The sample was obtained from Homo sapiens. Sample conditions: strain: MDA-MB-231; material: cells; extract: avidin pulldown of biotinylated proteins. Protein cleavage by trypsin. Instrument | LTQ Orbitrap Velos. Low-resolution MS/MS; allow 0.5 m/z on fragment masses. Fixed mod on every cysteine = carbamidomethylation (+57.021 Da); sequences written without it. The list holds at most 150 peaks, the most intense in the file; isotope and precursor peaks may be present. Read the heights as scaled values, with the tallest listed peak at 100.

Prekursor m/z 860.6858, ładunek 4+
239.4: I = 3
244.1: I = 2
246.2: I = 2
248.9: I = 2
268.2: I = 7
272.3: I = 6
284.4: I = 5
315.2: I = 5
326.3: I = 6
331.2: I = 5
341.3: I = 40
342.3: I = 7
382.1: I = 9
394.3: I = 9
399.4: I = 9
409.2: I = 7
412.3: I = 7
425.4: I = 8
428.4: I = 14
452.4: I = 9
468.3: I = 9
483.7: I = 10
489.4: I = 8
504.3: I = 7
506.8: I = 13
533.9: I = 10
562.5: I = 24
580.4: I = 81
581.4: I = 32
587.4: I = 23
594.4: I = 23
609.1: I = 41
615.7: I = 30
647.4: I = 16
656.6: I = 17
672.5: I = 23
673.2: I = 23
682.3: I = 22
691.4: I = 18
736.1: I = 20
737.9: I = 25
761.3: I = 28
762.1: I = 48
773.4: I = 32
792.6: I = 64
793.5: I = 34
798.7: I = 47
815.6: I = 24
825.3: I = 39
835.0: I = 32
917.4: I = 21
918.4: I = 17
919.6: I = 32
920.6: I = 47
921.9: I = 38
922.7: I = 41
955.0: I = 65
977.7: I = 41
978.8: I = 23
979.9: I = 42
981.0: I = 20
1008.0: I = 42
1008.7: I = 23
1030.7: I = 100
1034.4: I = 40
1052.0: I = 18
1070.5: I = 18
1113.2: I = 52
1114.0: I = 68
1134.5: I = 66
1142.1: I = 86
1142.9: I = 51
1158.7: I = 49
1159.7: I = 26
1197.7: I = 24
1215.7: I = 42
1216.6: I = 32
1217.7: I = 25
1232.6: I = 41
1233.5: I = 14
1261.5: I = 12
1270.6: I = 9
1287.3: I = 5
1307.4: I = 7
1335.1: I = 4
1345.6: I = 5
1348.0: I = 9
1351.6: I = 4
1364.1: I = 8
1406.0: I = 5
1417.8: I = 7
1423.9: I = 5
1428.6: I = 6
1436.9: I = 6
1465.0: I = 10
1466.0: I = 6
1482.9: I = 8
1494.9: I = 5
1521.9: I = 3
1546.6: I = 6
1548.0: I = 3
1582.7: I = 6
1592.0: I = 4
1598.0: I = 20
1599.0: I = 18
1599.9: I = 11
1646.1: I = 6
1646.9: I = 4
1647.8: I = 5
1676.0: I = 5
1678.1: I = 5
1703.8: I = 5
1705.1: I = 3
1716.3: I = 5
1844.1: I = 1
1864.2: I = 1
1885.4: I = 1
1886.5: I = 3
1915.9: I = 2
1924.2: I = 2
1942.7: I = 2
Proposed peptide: GSIDREDGSLQGPIGN[+0.9840]QHIYQPVGKPDPAAPPK
How sure: 40%
Other candidates: GSIDREDGSLQGPIGNQ[+0.9840]HIYQPVGKPDPAAPPK 35%; GSIDREDGSLQGPIGNQHIYQ[+0.9840]PVGKPDPAAPPK 15%
The doubt is over which residue is modified.
Taxon: Homo sapiens
Assigned peaks (best match):
- y3, 341.3
- y4-H2O, 394.3
- y4, 412.3
- y10^2+, 489.4
- y6-H2O, 562.5
- y6, 580.4
- y6 isotope, 581.4
- y12^2+, 587.4
- y19^3+, 672.5
- b7, 773.4
- y8, 792.6
- y8 isotope, 793.5
- b9, 917.4
- y9, 920.6
- y17^2+, 921.9
- y10, 977.7
- y10 isotope, 978.8
- y18^2+, 979.9
- y19^2+, 1008.0
- b10, 1030.7
- b20^2+, 1070.5
- y21^2+, 1113.2
- b21^2+, 1134.5
- y22^2+, 1142.1
- b11, 1158.7
- b11 isotope, 1159.7
- b12-H2O, 1197.7
- b12, 1215.7
- b12 isotope, 1216.6
- b23^2+, 1232.6
- y14, 1465.0
- y14 isotope, 1466.0
- b15, 1482.9
- y30^2+, 1592.0
- b16, 1598.0